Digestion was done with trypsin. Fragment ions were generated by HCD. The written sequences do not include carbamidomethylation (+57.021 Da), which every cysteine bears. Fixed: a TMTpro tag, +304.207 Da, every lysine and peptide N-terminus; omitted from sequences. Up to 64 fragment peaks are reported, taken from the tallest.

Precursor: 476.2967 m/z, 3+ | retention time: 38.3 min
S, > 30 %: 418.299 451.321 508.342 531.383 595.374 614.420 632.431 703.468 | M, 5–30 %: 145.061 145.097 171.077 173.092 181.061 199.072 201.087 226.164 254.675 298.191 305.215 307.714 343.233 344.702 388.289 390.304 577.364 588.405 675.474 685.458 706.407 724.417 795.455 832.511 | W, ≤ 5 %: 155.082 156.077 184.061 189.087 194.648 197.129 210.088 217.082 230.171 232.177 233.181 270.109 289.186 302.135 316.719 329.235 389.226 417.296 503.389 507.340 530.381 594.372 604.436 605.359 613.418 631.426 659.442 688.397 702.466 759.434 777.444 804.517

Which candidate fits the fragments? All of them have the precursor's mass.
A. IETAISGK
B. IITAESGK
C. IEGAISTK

B, which is IITAESGK.

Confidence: very strong
Peak assignments:
internal SG 145.061
internal TA-CO 145.097
internal TA-H2O 155.082
internal TA 173.092
internal ES-CO 189.087
internal ES-H2O 199.072
internal AE 201.087
internal ES 217.082
y1++ 226.164
y2++ 254.675
y3-H2O++ 289.186
y3++ 298.191
internal TAE 302.135
whole tag 305.215
y5-H2O++ 389.226
a1 390.304
b1 418.299
y1 451.321
a2 503.389
y2 508.342
b2 531.383
y3-H2O 577.364
y3 595.374
a3 604.436
b3-H2O 614.420
b3 632.431
a4 675.474
b4-H2O 685.458
b4 703.468
y4-H2O 706.407
y4 724.417
y5-H2O 777.444
y5 795.455
a5 804.517
b5 832.511